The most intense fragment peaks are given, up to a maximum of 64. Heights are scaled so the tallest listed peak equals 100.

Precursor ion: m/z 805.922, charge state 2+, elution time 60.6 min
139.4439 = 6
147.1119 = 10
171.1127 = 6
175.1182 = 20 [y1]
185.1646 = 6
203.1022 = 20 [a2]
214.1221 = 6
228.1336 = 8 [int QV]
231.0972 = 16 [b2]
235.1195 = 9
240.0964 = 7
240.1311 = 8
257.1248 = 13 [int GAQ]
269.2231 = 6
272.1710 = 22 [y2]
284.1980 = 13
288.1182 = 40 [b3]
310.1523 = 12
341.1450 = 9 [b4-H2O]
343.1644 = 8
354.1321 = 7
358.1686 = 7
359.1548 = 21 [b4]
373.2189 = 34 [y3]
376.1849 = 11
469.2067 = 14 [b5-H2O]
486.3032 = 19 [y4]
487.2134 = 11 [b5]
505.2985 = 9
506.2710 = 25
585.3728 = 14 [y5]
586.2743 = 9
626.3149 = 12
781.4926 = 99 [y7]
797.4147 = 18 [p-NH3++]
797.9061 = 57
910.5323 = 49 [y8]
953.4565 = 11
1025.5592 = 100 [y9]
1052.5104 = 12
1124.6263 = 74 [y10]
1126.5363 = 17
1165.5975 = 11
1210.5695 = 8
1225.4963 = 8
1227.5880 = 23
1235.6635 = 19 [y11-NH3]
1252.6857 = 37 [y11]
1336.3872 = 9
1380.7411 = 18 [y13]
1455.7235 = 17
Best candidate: TEGAQVDEPVVITPR
How sure: 0.99
Formula: C69H115N19O25
Intensity explained: 66%
Bonds covered: 12 of 14
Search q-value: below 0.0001
Precursor neutral mass: 1609.829 Da
Order not shown by the fragments: T1-E2, P9-V10
Likely interfering peptide: VAIVTGGTDGIGYSTAK/2 at m/z 805.42, with y1 147.1119, b2 171.1127, b3 284.1980, y6 626.3149, y12 1126.5363, y13 1227.5880

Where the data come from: Source species: Homo sapiens. Cleavage enzyme: trypsin. Acquisition instrument: Orbitrap Fusion Lumos.